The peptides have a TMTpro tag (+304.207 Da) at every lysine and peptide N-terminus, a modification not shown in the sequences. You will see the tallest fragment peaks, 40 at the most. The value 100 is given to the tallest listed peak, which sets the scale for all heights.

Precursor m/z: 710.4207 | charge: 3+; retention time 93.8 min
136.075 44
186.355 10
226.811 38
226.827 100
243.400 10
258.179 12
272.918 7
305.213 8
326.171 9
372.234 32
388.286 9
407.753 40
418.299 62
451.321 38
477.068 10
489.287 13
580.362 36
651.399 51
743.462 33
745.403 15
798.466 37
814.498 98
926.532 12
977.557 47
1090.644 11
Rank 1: IPVEAYILQFAEK
Confidence in the match: 99%
Modifications: only the fixed ones
Error: -1.2 ppm
Share of listed intensity explained: 62%
Bond coverage: 10 of 12
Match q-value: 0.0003
Species: Bdellovibrio bacteriovorus
Precursor neutral mass: 2128.240 Da
Peak labels: b5 814.498, b1 418.299, y3 651.399, b6 977.557, immonium Y 136.075, y1 451.321, y4 798.466, y2 580.362, b4 743.462, y5 926.532, b7 1090.644, int PVE 326.171, tag ion 305.213

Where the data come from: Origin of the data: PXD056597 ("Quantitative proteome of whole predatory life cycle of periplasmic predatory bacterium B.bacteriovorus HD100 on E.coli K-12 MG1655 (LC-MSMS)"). Source species: Bdellovibrio bacteriovorus HD100. Sample conditions: strain: HD100 and K-12 MG1655; material: cell pellet; genotype: wild type; medium: Ca/HEPES buffer. Digestion enzyme: trypsin. Data acquired on Orbitrap Fusion Lumos.